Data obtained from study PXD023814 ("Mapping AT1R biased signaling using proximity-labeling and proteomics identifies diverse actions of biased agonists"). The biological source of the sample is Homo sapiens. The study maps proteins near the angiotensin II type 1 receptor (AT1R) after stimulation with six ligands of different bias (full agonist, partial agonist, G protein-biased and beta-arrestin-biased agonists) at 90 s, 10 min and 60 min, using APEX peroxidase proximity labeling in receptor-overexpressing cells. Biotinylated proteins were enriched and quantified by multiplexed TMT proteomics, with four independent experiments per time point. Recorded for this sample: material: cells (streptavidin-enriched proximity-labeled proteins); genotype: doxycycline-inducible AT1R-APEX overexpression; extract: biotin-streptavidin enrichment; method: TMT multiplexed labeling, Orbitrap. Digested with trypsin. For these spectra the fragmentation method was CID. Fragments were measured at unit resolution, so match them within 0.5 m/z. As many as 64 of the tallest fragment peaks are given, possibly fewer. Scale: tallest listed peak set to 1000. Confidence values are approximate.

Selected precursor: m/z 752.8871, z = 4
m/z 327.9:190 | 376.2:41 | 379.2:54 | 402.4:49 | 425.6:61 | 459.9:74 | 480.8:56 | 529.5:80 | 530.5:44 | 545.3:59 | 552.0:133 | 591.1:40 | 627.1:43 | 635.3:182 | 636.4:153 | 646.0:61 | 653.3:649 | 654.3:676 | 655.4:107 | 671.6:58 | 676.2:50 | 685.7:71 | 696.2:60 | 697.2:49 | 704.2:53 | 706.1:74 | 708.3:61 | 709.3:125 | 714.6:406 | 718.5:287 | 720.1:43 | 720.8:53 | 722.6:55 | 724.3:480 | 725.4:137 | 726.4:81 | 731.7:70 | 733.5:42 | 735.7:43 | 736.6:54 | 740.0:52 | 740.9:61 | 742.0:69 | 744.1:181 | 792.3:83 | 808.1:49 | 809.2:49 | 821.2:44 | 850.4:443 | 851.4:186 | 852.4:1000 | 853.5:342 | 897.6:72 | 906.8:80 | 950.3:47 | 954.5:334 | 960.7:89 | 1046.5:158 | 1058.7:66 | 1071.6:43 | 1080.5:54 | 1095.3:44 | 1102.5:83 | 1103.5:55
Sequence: [TMT6plex]-TYETPPPSPGLDPTFSNQPVPPDAVR - 90%
Modifications: a TMT 6/10/11-plex tag on the N-terminus | Chemical formula: C133[13C]4H207N32[15N]O43 | Calculated monoisotopic mass: 3007.5130 Da | Mass error: +2.1 ppm | Share of listed intensity explained: 35% | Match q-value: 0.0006 | From protein: MAGUK p55 subfamily member 2 (MPP2, Q14168) | Protein positions: 138-163
Fragment annotation:
ion	m/z
y6^2+	327.9
b8^2+	552.0
y6	654.3
y6 13C	655.4
y13^2+	714.6
b4	724.3
b4 13C	725.4
y8	850.4
y8 13C	851.4
y20^2+	1046.5
b8	1102.5
b8 13C	1103.5